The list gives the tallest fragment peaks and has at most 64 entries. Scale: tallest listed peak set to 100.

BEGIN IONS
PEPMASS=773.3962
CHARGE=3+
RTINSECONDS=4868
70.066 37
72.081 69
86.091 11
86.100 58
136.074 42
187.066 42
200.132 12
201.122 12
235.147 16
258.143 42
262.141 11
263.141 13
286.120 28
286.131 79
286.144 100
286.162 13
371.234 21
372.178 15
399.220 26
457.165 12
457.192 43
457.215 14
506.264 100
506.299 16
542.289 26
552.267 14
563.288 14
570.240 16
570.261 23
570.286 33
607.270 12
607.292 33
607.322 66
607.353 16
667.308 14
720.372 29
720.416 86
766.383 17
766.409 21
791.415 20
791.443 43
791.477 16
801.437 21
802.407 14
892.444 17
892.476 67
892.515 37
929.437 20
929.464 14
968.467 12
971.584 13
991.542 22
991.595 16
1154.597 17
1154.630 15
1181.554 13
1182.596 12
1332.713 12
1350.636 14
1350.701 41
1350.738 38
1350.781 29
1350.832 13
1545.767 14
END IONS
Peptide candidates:
1. GEVIPTEELPVYVTALTPSFR (almost certain)
Modified residues: none | Formula: C107H168N24O33 | Theoretical neutral mass: 2317.2206 Da | Precursor mass error: -23.2 ppm | Matched intensity: 51% | Cleavages seen: 11 of 20 | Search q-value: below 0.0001 | Protein: Serine--tRNA ligase (serS, A5VHP5) | Residues: 241-261 | Species: Limosilactobacillus reuteri | Observed mass: 2317.167 Da
Peak annotations: 506.264 = y4 | 286.144 = b3 | 720.416 = y6 | 72.081 = imm. V | 892.476 = y8 | 607.322 = y5 | 791.443 = y7 | 457.192 = PTEE internal | 136.074 = imm. Y | 187.066 = b2 | 258.143 = a3 | 1350.738 = y12 | 70.066 = imm. P | 399.220 = b4 | 991.542 = y9 | 235.147 = VY-28 internal | 372.178 = EEL internal | 1154.630 = y10 | 263.141 = VY internal | 201.122 = VT internal | 1332.713 = y12-18 | 968.467 = b9

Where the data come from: Experimental condition: organism: Lactobacillus reuteri; strain: ATCC 23272; material: cell pellet; time: 60 h growth; medium: MRS broth, anaerobic. The proteins were cleaved with trypsin. Instrument used: TripleTOF 5600.